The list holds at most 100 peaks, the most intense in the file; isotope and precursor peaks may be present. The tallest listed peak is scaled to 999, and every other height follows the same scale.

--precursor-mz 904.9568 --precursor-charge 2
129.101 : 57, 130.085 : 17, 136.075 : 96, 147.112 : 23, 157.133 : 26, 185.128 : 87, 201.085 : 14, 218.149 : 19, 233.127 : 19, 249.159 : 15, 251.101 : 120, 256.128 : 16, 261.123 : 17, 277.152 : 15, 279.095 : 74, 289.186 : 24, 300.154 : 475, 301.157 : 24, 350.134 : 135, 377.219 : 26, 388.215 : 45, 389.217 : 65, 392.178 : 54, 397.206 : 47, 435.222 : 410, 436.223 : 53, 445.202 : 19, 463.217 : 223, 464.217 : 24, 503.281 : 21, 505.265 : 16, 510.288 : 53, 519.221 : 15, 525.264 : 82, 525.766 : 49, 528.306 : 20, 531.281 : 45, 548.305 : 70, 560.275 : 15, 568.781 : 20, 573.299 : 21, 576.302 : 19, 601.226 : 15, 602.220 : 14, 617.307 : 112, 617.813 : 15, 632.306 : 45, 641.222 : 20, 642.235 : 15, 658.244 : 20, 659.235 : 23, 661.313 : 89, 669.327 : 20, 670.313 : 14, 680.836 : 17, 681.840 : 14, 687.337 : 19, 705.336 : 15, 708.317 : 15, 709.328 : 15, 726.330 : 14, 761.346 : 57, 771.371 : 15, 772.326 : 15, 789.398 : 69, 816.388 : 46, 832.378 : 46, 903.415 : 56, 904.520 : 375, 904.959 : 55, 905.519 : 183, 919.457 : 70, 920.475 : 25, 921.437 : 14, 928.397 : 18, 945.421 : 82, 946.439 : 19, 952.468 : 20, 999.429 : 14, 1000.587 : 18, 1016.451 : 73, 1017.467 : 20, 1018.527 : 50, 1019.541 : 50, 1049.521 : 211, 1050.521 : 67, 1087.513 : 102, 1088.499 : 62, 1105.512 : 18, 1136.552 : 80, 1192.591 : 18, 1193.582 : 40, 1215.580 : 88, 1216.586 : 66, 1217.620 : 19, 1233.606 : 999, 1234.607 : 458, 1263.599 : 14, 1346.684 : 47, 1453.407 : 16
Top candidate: LADYIPSPYKNEEAAK
Certainty: very high, 99%
Modifications: none; Monoisotopic mass: 1807.8992 Da; Explained intensity: 67%; Backbone bonds with an ion: 11 of 15; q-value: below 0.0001; Source protein: CYC1 (MEDL_29731, A0A8S3S9P6); Residues: 151-166; Protein's organism: Mytilus edulis
Peak annotations:
m/z 1233.61: y11
m/z 300.15: b3
m/z 1234.61: y11 isotope
m/z 435.22: a4
m/z 463.22: b4
m/z 1049.52: y9
m/z 350.13: int(ADY)
m/z 251.10: int(DY-CO)
m/z 617.31: y11++
m/z 136.08: Imm-Y
m/z 661.31: y6
m/z 185.13: b2
m/z 525.26: y9++
m/z 1136.55: y10
m/z 279.10: int(DY)
m/z 548.31: a5
m/z 1050.52: y9 isotope
m/z 389.22: int(PYK)
m/z 761.35: int(PYKNEE)
m/z 129.10: y1-H2O
m/z 904.96: prec++
m/z 392.18: int(DYI)
m/z 436.22: a4 isotope
m/z 525.77: y9++ isotope
m/z 1346.68: y12
m/z 632.31: int(PYKNE)
m/z 157.13: a2
m/z 301.16: b3 isotope
m/z 289.19: y3
m/z 464.22: b4 isotope
m/z 147.11: y1
m/z 573.30: int(PSPYK)
m/z 952.47: y8
m/z 568.78: y10++
m/z 218.15: y2
m/z 576.30: b5
m/z 233.13: int(PY-CO)
m/z 687.34: b12-H2O++
m/z 445.20: b4-H2O
m/z 261.12: int(PY)
m/z 130.09: y1-NH3
m/z 249.16: int(YI-CO)
m/z 617.81: y11++ isotope
m/z 277.15: int(YI)
m/z 201.09: int(EA)

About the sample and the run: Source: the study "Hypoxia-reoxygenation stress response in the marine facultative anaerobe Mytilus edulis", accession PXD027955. Source organism: Mytilus edulis. The sample: material: digestive gland mitochondria; extract: phosphoprotein enrichment; treatment: hypoxia-reoxygenation (10 min anoxia, 15 min reoxygenation). The proteins were cleaved with trypsin. Tandem mass spectra were obtained on Q Exactive.